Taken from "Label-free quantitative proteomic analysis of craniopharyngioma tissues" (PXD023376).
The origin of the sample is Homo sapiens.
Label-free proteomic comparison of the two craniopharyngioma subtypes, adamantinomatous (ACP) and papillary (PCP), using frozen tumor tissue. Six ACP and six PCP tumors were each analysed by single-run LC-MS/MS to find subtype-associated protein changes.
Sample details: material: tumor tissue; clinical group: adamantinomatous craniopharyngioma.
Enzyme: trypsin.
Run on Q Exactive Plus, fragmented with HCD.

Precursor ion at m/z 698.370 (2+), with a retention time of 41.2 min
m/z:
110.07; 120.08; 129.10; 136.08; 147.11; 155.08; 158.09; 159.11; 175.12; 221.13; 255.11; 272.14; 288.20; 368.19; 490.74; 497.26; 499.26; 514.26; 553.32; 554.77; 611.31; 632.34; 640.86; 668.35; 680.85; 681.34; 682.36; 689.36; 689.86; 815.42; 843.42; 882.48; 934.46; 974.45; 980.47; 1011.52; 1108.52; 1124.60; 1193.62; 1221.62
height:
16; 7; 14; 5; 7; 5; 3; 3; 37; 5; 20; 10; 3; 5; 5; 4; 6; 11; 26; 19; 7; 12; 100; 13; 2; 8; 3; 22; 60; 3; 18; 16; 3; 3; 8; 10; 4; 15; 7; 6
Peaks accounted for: y1 at 175.12 | y2 at 288.20 | y4 at 553.32 | y5 at 682.36 | y7 at 882.48 | y8 at 1011.52 | y9 at 1124.60 | y10^2 at 640.86 | b2 at 272.14 | b4 at 514.26 | b7 at 843.42 | b8 at 980.47 | b8^2 at 490.74 | b9 at 1108.52 | b9^2 at 554.77 | b10 at 1221.62 | b10^2 at 611.31 | y1-NH3 at 158.09 | y8-H2O^2 at 497.26 | y10-NH3^2 at 632.34 | b2-NH3 at 255.11 | b3-NH3 at 368.19 | a7 at 815.42 | a10 at 1193.62 | precursor-H2O^2 at 689.36 | precursor-NH3^2 at 689.86 | imm(H) at 110.07
Match: DRLESLEHQLR [99%]
PTMs: none
Theoretical neutral mass: 1394.7266 Da
Bond coverage: 9 of 10
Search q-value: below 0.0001